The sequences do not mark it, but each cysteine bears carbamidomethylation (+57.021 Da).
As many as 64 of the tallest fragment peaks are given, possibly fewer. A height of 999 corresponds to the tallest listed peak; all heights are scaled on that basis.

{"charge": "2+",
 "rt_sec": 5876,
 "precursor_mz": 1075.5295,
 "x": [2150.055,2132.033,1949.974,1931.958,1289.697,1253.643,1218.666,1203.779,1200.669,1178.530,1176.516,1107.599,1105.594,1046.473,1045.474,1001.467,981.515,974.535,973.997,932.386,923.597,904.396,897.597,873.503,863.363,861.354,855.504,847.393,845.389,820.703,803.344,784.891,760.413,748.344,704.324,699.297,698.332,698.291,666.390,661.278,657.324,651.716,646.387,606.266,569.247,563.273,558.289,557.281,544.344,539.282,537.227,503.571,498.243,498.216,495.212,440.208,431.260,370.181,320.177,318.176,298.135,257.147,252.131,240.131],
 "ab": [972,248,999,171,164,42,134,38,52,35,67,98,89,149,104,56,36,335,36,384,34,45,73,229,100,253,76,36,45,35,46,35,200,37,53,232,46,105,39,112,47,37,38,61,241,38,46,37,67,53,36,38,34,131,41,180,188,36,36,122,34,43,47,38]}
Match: AEPAAEEYALMTIDTIINGK
Conf.: 0.99
Calculated mass: 2149.0613 Da
Explained intensity: 71%
Backbone bonds with an ion: 14 of 19
From protein: Glutamate--cysteine ligase (GCLC, A0A3Q1MN33)
Position in protein: 515-534
Protein's organism: Bos taurus
Residues the ladder does not order: A1-E2, D14-T15, N18-K20
Peak labels:
mz,ion
318.176,y3
431.260,y4
544.344,y5
760.413,y7
873.503,y8
974.535,y9
1105.594,y10
1218.666,y11
1289.697,y12
1949.974,y18
298.135,b3
440.208,b5
569.247,b6
698.291,b7
861.354,b8
932.386,b9
1045.474,b10
1176.516,b11
855.504,y8-18
1200.669,y11-18
1931.958,y18-18
904.396,a9
2150.055,prec
240.131,internal-PAA
498.216,internal-PAAEE
661.278,internal-PAAEEY

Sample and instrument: Biological source: Bos taurus. Experimental condition: strain: Holstein (donor dams); material: pooled embryos; setting: developed in vivo; time: blastocyst. The proteins were cleaved with trypsin. MS instrument: timsTOF Pro.